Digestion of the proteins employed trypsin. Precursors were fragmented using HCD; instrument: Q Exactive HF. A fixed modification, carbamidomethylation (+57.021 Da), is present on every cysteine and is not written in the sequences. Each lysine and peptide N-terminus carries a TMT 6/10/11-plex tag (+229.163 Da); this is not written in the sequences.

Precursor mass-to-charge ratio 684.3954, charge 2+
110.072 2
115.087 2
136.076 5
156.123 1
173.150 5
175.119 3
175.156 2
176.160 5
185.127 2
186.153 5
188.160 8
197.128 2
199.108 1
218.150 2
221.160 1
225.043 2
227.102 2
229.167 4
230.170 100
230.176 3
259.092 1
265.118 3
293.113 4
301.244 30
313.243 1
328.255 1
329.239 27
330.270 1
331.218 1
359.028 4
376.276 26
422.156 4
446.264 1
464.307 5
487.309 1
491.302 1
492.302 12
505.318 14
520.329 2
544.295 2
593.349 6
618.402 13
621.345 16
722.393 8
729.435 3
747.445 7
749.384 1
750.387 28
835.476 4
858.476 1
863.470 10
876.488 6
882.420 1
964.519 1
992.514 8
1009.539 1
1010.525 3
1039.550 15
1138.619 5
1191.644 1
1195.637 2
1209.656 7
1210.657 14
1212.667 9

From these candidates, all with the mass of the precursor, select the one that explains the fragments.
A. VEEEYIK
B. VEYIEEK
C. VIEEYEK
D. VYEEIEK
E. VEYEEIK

D: VYEEIEK. Matched b and y ions by option: 4 for A, 8 for B, 6 for C, 12 for D and 8 for E.

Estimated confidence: very high
Matched peaks: {"y1+ +K": 376.276, "y2+ +E": 505.318, "y3+ +I": 618.402, "y4+ +E": 747.445, "y5+ +E": 876.488, "y6+ +Y": 1039.550, "b1+ +V": 329.239, "b2+ +Y": 492.302, "b3+ +E": 621.345, "b4+ +E": 750.387, "b5+ +I": 863.470, "b6+ +E": 992.514, "y2-H2O+": 487.309, "y4-H2O+": 729.435, "y5-H2O+": 858.476, "a1+": 301.244, "a2+": 464.307, "a3+": 593.349, "a4+": 722.393, "a5+": 835.476, "a6+": 964.519, "int(EE)": 259.092, "int(YE-CO)": 265.118, "int(YE)": 293.113, "int(YEE)": 422.156, "imm. Y": 136.076, "tag ion": 230.170}